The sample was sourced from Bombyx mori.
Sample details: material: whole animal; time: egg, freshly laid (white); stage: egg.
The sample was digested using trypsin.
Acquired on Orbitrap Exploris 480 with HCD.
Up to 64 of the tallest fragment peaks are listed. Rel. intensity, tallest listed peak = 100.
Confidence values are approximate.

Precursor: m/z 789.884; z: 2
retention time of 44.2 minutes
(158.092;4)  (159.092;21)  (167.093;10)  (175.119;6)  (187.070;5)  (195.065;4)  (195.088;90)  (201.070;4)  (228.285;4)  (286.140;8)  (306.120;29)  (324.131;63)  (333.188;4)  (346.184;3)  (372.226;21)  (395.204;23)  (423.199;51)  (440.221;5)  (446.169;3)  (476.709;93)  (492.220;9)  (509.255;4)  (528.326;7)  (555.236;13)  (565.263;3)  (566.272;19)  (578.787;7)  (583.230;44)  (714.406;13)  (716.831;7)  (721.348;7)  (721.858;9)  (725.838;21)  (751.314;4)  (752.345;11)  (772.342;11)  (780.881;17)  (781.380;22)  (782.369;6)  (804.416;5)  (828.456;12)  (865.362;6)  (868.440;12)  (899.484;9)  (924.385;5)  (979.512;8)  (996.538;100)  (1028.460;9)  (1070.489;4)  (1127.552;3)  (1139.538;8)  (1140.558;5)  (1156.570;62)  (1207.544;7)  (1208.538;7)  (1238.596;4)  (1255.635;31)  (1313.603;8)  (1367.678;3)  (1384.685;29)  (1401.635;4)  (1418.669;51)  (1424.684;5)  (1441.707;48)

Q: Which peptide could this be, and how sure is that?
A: HGEVC(cam)PANWRPGAK
How sure: secure, 99%

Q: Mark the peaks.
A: 159.092 (imm(W)), 167.093 (a2), 187.070 (int. GE), 195.088 (b2), 286.140 (int. GEV), 306.120 (b3-H2O), 324.131 (b3), 372.226 (y4), 395.204 (a4), 423.199 (b4), 446.169 (int. GEVC(cam)), 528.326 (y5), 555.236 (a5), 578.787 (y10^2), 583.230 (b5), 714.406 (y6), 716.831 (b13^2), 721.348 (y13^2), 751.314 (b7), 780.881 (p-H2O^2), 781.380 (p-H2O^2+i), 828.456 (y7), 865.362 (b8), 899.484 (y8), 979.512 (y9-NH3), 996.538 (y9), 1139.538 (y10-NH3), 1156.570 (y10), 1207.544 (b10), 1208.538 (b10+i), 1255.635 (y11), 1384.685 (y12), 1424.684 (y13-NH3), 1441.707 (y13)